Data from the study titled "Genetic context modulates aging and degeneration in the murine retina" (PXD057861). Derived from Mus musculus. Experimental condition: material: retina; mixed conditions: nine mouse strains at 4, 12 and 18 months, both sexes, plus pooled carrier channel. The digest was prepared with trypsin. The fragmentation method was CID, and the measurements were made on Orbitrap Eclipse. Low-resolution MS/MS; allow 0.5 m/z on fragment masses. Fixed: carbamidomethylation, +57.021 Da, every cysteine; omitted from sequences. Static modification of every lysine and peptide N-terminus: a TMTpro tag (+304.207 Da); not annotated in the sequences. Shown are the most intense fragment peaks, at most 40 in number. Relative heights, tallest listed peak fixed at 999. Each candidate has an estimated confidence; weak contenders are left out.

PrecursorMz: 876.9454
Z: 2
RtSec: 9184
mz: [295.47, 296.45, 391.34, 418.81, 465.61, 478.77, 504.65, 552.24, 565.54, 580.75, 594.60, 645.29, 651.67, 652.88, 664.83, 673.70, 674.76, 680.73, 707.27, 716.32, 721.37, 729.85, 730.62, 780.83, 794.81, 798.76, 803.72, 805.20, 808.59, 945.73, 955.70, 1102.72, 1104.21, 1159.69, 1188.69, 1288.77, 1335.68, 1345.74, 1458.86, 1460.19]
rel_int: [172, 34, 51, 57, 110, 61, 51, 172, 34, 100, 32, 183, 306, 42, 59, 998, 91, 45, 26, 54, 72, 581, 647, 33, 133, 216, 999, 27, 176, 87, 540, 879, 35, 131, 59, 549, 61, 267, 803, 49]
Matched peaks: [(295.47, "y2+ +FE"), (465.61, "y4+ +GL"), (594.60, "y5+ +E"), (651.67, "y6+ +G"), (798.76, "y7+ +F"), (945.73, "y8+ +F"), (1188.69, "y10+ +DQ"), (1335.68, "y11+ +F"), (565.54, "b2+ +LF"), (680.73, "b3+ +D"), (808.59, "b4+ +Q"), (955.70, "b5+ +F"), (1102.72, "b6+ +F"), (1159.69, "b7+ +G"), (1288.77, "b8+ +E"), (1345.74, "b9+ +G"), (1458.86, "b10+ +L"), (391.34, "y3-NH3+")]
Peptide: LFDQFFGEGLFE [0.99]
Modified residues: only the fixed ones
Intensity explained: 50%
Cleavages seen: 10 of 11
Residues the ladder does not order: F11-E12